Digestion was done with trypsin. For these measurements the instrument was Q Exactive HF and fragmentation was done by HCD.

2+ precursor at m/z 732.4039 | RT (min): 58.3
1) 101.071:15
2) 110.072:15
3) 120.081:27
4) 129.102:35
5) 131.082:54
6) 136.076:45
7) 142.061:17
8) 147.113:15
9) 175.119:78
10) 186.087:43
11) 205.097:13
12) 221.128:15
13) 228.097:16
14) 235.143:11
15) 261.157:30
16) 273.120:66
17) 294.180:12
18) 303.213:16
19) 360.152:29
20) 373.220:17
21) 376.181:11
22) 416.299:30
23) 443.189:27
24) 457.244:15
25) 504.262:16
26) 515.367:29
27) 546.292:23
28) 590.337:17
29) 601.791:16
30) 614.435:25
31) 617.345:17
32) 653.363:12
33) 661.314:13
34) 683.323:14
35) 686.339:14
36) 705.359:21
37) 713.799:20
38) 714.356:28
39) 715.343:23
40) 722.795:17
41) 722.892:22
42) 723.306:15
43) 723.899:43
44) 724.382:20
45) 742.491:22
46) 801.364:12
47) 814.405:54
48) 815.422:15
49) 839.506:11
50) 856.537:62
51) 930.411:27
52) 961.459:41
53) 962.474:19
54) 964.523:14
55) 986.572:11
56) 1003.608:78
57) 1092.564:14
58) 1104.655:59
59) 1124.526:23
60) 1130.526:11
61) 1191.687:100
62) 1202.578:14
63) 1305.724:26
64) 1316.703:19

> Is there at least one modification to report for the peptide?
Yes. Present: carbamidomethylation on the N-terminus.

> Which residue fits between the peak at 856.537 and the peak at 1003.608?
The step is 147.071; phenylalanine (F) has residue mass 147.068 and matches it.

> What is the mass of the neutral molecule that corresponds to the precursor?
1462.793 Da. Working: subtract the proton mass 1.00728 from the m/z, then multiply by 2.

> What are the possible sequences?
* [Carbamidomethyl]-TNSTFNQVVLKR: 0.85
* another sequence or form: 0.15

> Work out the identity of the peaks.
1191.687,y10+
1003.608,y8+
175.119,y1+
273.120,b2+
856.537,y7+
1104.655,y9+
131.082,a1+
416.299,y3+
360.152,b3+
515.367,y4+
443.189,b4-H2O+
120.081,F immonium
1305.724,y11+
614.435,y5+
742.491,y6+
303.213,y2+
101.071,Q immonium
653.363,y11++
986.572,y8-NH3+
839.506,y7-NH3+

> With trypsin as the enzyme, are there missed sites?
1 left uncut: after K11.

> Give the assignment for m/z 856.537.
The signal at m/z 856.537 is annotated y7+: the last 7 residues (NQVVLKR), charge 1+.

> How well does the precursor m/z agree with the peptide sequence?
That is an error of +2.7 ppm, since the calculated m/z is 732.4019.

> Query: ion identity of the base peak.
The peak at m/z 1191.687 belongs to y10+, i.e. the last 10 residues (STFNQVVLKR), charge 1+.